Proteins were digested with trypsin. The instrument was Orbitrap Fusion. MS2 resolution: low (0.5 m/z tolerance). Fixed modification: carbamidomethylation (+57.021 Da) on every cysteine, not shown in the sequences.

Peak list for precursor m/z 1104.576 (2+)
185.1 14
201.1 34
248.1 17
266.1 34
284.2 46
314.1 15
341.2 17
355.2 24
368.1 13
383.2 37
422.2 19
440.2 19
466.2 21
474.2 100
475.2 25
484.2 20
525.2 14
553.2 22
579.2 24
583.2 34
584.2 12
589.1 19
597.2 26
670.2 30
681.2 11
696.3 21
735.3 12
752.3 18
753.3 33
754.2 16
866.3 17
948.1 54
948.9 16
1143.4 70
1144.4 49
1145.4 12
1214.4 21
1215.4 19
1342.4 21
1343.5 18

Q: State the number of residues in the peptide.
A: Its length is 22 residues.

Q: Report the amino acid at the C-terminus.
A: K (lysine).

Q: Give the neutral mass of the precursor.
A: 2207.137 Da, from (m/z − 1.00728) × 2.

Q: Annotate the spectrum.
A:
y2 +TK 248.1
y4 +PE 474.2
y5 +D 589.1
y10 1143.4
y11 +A 1214.4
y13 +GA 1342.4
y19^2 948.1
b2 +AE 201.1
b3 +I 314.1
b6 +PSV 597.2
b7 +V 696.3
b8 +G 753.3
b9 +I 866.3
b6-H2O 579.2
b8-H2O 735.3
a4 383.2
y4 iso1 475.2
b8 iso1 754.2
y10 iso1 1144.4
y11 iso1 1215.4
y13 iso1 1343.5

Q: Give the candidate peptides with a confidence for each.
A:
1. AEIPSVVGIGAAPETNLDPETK, 99%

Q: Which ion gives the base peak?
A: m/z 474.2 = y4; the last 4 residues (PETK), charge 1+.